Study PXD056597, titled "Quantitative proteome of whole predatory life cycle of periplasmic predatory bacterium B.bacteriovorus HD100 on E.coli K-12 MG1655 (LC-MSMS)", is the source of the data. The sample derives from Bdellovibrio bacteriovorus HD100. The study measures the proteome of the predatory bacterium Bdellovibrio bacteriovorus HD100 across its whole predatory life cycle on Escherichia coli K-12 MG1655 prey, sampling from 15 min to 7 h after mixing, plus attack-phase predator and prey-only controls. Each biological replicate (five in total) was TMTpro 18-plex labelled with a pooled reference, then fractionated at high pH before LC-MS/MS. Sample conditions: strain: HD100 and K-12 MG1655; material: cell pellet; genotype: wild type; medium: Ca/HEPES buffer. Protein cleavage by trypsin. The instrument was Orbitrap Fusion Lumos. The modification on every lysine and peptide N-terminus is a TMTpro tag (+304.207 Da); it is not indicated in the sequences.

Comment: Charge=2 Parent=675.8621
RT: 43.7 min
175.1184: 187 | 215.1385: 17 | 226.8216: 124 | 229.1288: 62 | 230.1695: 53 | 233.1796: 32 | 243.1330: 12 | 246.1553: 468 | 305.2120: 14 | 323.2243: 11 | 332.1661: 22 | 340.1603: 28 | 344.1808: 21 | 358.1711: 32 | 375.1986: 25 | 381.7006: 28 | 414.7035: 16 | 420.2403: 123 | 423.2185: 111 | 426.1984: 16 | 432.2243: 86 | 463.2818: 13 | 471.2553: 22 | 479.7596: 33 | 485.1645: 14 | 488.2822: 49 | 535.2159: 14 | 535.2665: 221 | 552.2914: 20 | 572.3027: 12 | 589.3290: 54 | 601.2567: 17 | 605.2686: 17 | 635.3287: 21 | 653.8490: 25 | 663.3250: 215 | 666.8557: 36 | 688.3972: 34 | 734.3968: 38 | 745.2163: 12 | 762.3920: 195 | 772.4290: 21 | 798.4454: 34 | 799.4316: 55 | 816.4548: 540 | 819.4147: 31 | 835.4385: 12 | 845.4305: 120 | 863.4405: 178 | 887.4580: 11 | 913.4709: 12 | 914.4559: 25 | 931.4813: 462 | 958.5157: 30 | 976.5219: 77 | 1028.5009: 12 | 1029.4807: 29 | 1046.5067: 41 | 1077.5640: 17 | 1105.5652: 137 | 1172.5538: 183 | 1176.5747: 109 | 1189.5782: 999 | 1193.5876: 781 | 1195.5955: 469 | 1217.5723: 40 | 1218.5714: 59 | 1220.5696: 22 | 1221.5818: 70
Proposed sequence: DDQVTLEAR (0.99)
Elemental formula: C50[13C]7H96N14[15N]2O21
Precursor mass error: -1.1 ppm
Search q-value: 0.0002
Protein match: NADH dehydrogenase I chain G (nuoG, Q6MIR8)
Location: 484-492
Measured neutral mass: 1349.710 Da
Fragment ions:
  175.1184 y1
  215.1385 internal TL
  229.1288 y2-NH3
  243.1330 internal LE
  246.1553 y2
  305.2120 tag ion
  344.1808 internal TLE
  358.1711 y3-NH3
  375.1986 y3
  420.2403 b1
  471.2553 y4-NH3
  488.2822 y4
  535.2665 b2
  572.3027 y5-NH3
  589.3290 y5
  635.3287 a3
  663.3250 b3
  666.8557 prec-H2O^2+
  688.3972 y6
  734.3968 a4
  762.3920 b4
  798.4454 y7-H2O
  799.4316 y7-NH3
  816.4548 y7
  845.4305 b5-H2O
  863.4405 b5
  913.4709 y8-H2O
  914.4559 y8-NH3
  931.4813 y8
  958.5157 b6-H2O
  976.5219 b6
  1105.5652 b7